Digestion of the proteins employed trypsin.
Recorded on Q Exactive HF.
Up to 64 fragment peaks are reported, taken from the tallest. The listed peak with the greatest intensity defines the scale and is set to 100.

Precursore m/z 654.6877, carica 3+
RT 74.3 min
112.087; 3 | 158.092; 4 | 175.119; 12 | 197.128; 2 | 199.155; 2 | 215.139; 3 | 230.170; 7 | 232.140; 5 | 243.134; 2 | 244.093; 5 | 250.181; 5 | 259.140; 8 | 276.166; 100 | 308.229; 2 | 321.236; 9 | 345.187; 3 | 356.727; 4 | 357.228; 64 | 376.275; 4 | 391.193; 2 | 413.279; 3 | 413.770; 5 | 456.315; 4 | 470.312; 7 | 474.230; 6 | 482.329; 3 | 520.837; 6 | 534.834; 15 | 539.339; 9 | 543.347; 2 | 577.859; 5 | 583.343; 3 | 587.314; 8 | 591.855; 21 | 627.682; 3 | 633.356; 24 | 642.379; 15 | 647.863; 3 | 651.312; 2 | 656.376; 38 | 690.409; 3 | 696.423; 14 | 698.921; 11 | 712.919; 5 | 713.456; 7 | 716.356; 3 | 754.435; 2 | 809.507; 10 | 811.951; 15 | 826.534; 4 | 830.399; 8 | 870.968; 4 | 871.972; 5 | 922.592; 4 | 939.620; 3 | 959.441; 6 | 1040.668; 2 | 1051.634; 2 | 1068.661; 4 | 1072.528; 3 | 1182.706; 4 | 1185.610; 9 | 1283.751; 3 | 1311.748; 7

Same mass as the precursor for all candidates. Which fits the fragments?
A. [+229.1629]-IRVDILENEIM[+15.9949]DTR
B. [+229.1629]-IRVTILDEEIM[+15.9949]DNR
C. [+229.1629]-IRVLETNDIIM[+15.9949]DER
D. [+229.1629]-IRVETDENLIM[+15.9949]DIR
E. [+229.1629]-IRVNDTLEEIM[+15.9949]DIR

Chosen: A ([+229.1629]-IRVDILENEIM[+15.9949]DTR). Per candidate, the matched b and y ions number 18 for A, 4 for B, 5 for C, 2 for D and 2 for E.

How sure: 0.99
Fragment annotation: {"112.087": "immonium R-17", "158.092": "y1-17", "175.119": "y1", "215.139": "internal LE-28", "230.170": "cleaved tag", "243.134": "internal LE", "244.093": "internal EN", "250.181": "b2^2+", "259.140": "y2-17", "276.166": "y2", "357.228": "b4^2+", "391.193": "y3", "413.770": "b5^2+", "470.312": "b6^2+", "474.230": "y4-64", "482.329": "b2-17", "534.834": "b7^2+", "583.343": "b8-17^2+", "587.314": "y5-64", "591.855": "b8^2+", "633.356": "prec-64^3+", "647.863": "b9-17^2+", "651.312": "y5", "656.376": "b9^2+", "696.423": "b4-17", "712.919": "b10^2+", "713.456": "b4", "716.356": "y6-64", "809.507": "b5-17", "826.534": "b5", "830.399": "y7-64", "922.592": "b6-17", "939.620": "b6", "959.441": "y8-64", "1040.668": "a7", "1051.634": "b7-17", "1068.661": "b7", "1072.528": "y9-64", "1182.706": "b8", "1185.610": "y10-64", "1283.751": "a9", "1311.748": "b9"}